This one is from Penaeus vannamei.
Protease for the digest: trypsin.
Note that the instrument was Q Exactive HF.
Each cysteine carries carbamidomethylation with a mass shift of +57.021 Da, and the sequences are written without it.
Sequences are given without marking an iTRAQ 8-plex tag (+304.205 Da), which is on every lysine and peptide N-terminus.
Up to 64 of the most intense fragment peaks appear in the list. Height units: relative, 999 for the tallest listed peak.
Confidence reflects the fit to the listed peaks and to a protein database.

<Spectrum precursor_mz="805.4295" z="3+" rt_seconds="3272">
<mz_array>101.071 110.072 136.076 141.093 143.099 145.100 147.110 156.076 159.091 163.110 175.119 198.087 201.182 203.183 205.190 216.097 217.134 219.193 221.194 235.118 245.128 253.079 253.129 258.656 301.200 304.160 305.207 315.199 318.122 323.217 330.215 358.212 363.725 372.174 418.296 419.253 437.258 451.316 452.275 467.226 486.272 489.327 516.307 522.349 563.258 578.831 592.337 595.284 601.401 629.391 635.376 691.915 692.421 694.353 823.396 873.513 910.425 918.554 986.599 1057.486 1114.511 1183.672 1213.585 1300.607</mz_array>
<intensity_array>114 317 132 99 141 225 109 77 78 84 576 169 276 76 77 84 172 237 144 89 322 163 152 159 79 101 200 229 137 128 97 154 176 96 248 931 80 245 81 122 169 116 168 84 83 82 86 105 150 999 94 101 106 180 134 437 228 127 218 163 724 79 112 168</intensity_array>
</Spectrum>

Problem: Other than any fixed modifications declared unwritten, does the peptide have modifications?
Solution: No, nothing to report.

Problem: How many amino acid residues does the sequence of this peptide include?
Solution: Peptide length = 18 residues.

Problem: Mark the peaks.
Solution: 101.071 = imm Q | 136.076 = imm Y | 175.119 = y1+ | 198.087 = internal QS-H2O | 216.097 = internal QS | 217.134 = internal PF-CO | 245.128 = internal PF | 304.160 = y2+ | 358.212 = internal LPF | 419.253 = b1+ | 467.226 = y3+ | 486.272 = internal PFIQ | 516.307 = b2+ | 595.284 = y4+ | 601.401 = a3+ | 629.391 = b3+ | 694.353 = y5+ | 823.396 = y6+ | 873.513 = b5+ | 910.425 = y7+ | 986.599 = b6+ | 1057.486 = y8+ | 1114.511 = y9+ | 1183.672 = b8-H2O+ | 1213.585 = y10+ | 1300.607 = y11+

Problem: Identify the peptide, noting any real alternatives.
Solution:
* NPLPFIQSVGFSEVQYER - 99%

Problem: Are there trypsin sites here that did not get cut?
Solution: Zero.